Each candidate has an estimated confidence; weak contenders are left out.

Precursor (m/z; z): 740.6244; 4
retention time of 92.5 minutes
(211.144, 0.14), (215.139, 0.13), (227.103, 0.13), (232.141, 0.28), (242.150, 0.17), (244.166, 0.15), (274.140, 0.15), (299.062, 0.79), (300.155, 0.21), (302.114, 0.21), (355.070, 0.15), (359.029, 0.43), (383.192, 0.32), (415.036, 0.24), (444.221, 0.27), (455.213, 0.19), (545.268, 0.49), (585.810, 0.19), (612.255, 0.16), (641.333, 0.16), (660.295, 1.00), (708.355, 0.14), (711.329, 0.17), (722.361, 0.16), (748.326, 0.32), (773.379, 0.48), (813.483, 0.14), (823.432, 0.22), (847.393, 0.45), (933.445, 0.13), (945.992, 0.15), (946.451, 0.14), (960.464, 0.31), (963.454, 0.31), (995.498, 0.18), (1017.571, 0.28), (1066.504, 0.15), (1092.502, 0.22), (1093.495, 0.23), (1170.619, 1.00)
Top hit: GIYPAVDPLDSTSTMLQPLIVGDEHYK [uncertain]
Peak assignments: y6+ at 748.326, y7+ at 847.393, y10+ at 1170.619, y10++ at 585.810, internal-PAVD at 383.192

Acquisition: The material is from Ectocarpus siliculosus. Sample details: strain: Ec32; material: histones from isolated nuclei; extract: acid-extracted histones, SDS-PAGE gel band, protease digest. The peptides come from proteins digested with trypsin. Spectra were acquired by HCD fragmentation; the instrument was Q Exactive HF-X.